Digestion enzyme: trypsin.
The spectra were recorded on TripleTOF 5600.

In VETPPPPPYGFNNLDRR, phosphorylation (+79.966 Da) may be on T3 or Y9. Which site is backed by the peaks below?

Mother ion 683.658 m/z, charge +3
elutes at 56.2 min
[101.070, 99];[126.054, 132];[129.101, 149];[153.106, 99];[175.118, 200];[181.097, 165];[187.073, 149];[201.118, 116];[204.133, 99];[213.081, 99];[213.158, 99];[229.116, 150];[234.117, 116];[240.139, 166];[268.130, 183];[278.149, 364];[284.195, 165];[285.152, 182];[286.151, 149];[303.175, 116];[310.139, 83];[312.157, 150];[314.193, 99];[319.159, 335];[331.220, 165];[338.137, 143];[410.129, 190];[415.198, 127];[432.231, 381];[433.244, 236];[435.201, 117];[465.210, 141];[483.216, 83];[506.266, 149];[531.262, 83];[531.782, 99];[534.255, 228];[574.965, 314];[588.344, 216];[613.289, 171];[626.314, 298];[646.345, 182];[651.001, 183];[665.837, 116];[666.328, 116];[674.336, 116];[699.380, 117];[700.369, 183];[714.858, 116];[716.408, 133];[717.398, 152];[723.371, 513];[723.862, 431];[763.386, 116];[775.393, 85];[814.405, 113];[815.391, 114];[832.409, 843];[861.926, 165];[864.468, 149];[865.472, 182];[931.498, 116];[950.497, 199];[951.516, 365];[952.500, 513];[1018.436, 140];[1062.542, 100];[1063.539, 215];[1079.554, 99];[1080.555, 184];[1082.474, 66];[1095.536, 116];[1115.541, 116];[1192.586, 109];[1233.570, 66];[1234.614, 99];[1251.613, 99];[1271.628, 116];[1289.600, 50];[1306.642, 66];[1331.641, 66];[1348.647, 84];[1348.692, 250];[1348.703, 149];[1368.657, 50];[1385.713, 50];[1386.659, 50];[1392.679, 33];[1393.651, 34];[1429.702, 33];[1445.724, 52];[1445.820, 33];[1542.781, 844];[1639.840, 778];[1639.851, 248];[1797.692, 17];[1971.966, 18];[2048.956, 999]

ion(s): y12++ at 723.371, y13 at 1542.781 and y14 at 1639.840 | fits: T3 | does not fit: Y9. The peptide is VET[+79.9663]PPPPPYGFNNLDRR; the site is T3.

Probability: 99%
Fragment assignments:
175.118 y1
331.220 y2
1251.613 y10
626.314 y10++
1348.692 y11
1445.724 y12
723.371 y12++
1542.781 y13
1639.840 y14
229.116 b2
410.129 b3
314.193 y2-NH3
1234.614 y10-NH3
1331.641 y11-NH3
665.837 y11-H2O++
666.328 y11-NH3++
714.858 y12-NH3++
763.386 y13-NH3++
861.926 y15-H3PO4++
312.157 b3-H3PO4
506.266 b5-H3PO4
700.369 b7-H3PO4
1392.679 b13-H3PO4
651.001 precursor-H3PO4+++
2048.956 precursor
415.198 PPYG internal
465.210 PYGF internal